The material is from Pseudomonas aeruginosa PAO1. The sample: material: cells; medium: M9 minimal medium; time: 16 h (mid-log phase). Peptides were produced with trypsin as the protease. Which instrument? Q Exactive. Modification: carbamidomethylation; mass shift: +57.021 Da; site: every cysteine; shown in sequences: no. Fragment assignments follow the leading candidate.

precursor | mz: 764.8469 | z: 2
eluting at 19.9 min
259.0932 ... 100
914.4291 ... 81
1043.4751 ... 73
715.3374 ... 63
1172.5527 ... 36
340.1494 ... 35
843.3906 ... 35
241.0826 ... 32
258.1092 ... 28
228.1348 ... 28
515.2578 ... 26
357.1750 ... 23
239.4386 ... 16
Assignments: int. VQ 228.13, b2-H2O 241.08, int. QE 258.11, b2 259.09, b3-H2O 340.15, int. EVQ 357.18, y5 515.26, y7 715.34, y8 843.39, y9 914.43, y10 1043.48
Best match: EEVQEAQAESSGHK (prob. 90%)
Modifications: none
Theoretical neutral mass: 1527.6801 Da
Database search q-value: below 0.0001
Protein match: ATP-dependent Clp protease ATP-binding subunit ClpX (clpX, Q9I2U0)
Position in protein: 51-64
Observed mass: 1527.679 Da
Residues whose order the peaks leave open: V3-Q4, A8-E9, S10-K14